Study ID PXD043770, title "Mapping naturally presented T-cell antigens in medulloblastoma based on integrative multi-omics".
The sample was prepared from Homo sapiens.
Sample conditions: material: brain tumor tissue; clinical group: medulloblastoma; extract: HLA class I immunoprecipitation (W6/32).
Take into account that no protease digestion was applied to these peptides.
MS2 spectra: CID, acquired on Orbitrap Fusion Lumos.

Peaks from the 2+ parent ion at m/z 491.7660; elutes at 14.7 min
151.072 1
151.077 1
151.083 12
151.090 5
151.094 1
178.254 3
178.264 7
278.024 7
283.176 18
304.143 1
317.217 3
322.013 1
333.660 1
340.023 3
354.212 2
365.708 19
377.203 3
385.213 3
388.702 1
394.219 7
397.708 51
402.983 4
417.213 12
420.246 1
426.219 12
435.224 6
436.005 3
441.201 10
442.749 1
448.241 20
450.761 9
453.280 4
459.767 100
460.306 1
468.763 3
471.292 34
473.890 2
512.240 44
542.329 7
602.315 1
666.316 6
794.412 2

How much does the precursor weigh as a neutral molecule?
That works out to 981.517 Da: (m/z − 1.00728) × 2.

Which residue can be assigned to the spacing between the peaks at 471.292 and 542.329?
The residue mass of alanine (A) is 71.037, which matches the gap of 71.037.

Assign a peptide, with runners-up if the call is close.
* RM(+15.99)HAPGKGL, firm

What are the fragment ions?
  459.767 prec-64^2
  397.708 b7^2
  512.240 b4
  471.292 y5
  448.241 b4-64
  283.176 internal PGK
  426.219 b8^2
  417.213 b8-18^2
  441.201 b3
  542.329 y6
  666.316 b6
  377.203 b3-64
  317.217 y3
  354.212 internal APGK
  794.412 b7
  602.315 b6-64
  333.660 b6^2
  304.143 b2
  388.702 b7-18^2

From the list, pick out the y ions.
y3, y5 and y6.

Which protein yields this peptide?
Small ribosomal subunit protein uS15 (RPS13, P62277), residues 3 to 11.

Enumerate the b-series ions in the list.
b2, b3, b4, b6, b7 and b8.